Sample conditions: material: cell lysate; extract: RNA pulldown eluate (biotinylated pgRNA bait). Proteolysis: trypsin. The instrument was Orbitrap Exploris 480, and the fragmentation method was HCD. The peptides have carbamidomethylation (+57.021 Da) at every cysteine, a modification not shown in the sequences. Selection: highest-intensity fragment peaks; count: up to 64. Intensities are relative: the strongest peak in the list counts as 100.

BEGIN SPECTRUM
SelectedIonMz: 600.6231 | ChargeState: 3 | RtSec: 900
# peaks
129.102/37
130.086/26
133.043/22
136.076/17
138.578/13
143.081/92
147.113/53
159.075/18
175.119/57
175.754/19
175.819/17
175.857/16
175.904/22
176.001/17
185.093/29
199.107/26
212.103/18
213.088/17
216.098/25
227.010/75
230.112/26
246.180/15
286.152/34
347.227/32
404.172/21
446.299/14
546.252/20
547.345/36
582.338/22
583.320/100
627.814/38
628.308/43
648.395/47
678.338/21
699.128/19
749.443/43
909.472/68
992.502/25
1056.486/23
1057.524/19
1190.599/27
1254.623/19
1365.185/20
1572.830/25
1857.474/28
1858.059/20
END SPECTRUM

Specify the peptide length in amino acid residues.
17 residues.

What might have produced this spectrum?
AASSQTPTM[+15.9949]CTTTVTVK [99%]

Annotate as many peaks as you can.
mz,ion
129.102,y_1-H2O
130.086,y_1-NH3
133.043,Imm-C(cam)
143.081,b_2
147.113,y_1
159.075,internal-AS
199.107,internal-TP
212.103,b_3-H2O
216.098,internal-SQ
230.112,b_3
246.180,y_2
347.227,y_3
446.299,y_4
546.252,b_6
547.345,y_5
627.814,y_11^2
648.395,y_6
678.338,y_12^2
749.443,y_7
909.472,y_8
1056.486,y_9
1254.623,y_11

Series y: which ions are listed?
y1, y2, y3, y4, y5, y6, y7, y8, y9, y11 and y12.

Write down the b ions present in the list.
b2, b3 and b6.

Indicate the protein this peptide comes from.
Desmocollin-1 (DSC1, Q08554), residues 445 to 461.